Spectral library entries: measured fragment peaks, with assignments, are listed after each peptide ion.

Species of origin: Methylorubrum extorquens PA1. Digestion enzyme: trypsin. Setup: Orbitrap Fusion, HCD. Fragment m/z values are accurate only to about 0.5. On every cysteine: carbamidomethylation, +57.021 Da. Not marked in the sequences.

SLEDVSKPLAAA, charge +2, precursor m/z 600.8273
(120.20 335);
(121.15 106);
(129.18 171);
(143.14 190) y2-H2O+;
(161.09 166) y2+;
(173.10 999) a2+;
(175.31 106);
(183.34 116);
(199.14 176);
(201.14 564) b2+;
(219.06 543);
(220.16 226);
(245.06 99);
(247.11 214);
(248.10 134);
(267.89 97);
(300.22 99);
(318.56 197);
(380.16 102);
(442.22 416) y5+;
(480.13 137);
(497.21 102);
(514.61 113);
(535.79 119);
(544.14 101) b5+;
(549.40 98);
(570.31 166) y6+;
(577.17 126);
(581.66 140);
(585.73 99);
(591.80 448) precursor-H2O++;
(607.18 101);
(657.46 215) y7+;
(756.12 271);
(774.94 111);
(775.87 123);
(783.42 102);
(871.59 201) y9+;
(953.55 145);
(1000.59 145) y10+
Chance of being right: 99%

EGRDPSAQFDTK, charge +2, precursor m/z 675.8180
(120.19 51) imm F;
(129.25 152) y1-H2O+;
(130.18 86);
(147.17 133) y1+;
(230.17 123) y2-H2O+;
(231.12 47);
(248.14 741) y2+;
(249.00 84);
(363.16 138) y3+;
(421.33 50) b8++;
(458.17 405) b4+;
(459.17 73) b4+ isotope;
(510.30 112) y4+;
(533.70 52);
(552.15 45);
(594.18 46);
(602.97 43);
(611.32 219) y11++;
(611.93 95);
(638.57 42);
(642.30 61) b6+;
(658.54 61);
(667.04 999) precursor-H2O++;
(667.99 65);
(709.49 47) y6+;
(713.34 72) b7+;
(841.46 212) b8+;
(842.38 70) b8+ isotope;
(893.53 324) y8+;
(894.45 109) y8+ isotope;
(960.49 57) a9+;
(988.51 158) b9+;
(989.49 56) b9+ isotope;
(1085.64 68) b10-H2O+;
(1086.56 66);
(1103.50 752) b10+;
(1104.55 281) b10+ isotope;
(1160.52 42);
(1204.64 164) b11+ or y11-NH3+;
(1222.49 44)
Chance of being right: 99%